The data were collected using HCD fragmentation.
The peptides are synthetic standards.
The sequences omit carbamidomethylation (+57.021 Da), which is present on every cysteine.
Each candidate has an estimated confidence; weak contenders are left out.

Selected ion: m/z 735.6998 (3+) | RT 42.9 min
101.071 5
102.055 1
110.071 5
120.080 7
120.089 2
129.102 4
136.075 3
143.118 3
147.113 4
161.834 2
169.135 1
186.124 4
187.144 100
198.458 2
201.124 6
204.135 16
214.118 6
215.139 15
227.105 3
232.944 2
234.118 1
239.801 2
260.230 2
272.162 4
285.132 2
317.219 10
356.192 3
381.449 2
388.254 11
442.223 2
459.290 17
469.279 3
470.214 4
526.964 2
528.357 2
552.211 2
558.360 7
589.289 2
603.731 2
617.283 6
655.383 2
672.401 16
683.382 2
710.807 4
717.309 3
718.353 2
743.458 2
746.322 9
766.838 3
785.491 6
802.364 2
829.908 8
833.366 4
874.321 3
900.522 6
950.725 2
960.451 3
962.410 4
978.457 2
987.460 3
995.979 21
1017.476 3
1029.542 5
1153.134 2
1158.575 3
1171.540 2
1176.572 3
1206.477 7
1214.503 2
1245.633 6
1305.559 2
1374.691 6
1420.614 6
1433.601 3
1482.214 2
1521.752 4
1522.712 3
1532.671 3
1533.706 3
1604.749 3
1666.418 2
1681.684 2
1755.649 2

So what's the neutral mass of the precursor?
2204.078 Da, the result of (m/z minus 1.00728) times 3.

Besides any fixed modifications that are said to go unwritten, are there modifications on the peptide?
No, nothing to report.

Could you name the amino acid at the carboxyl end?
K = lysine.

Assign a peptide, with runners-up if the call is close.
1. TIGFQHFESEEDINVAALGK [99%]

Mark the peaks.
a2 at 187.144; y18²⁺ at 995.979; y5 at 459.290; y2 at 204.135; y7 at 672.401; b2 at 215.139; y4 at 388.254; y3 at 317.219; y15²⁺ at 829.908; Imm-F at 120.080; y6 at 558.360; b12 at 1420.614; internal-NV at 214.118; y8 at 785.491; y9 at 900.522; y12 at 1245.633; y13 at 1374.691; y10 at 1029.542; Imm-H at 110.071; Imm-Q at 101.071; y2-H2O at 186.124; b12²⁺ at 710.807; y1 at 147.113; y1-H2O at 129.102; y14 at 1521.752; internal-GFQH at 470.214; b3 at 272.162; b8 at 960.451; internal-NVAA at 356.192; y18-NH3²⁺ at 987.460; b13 at 1533.706; b11 at 1305.559; y7-NH3 at 655.383; Imm-E at 102.055

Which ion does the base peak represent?
m/z 187.144 is assigned as a2, that is, the first 2 residues (TI), charge 1+, minus CO.

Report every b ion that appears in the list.
b2, b3, b8, b11, b12 and b13.

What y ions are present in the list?
y1, y2, y3, y4, y5, y6, y7, y8, y9, y10, y12, y13, y14, y15 and y18.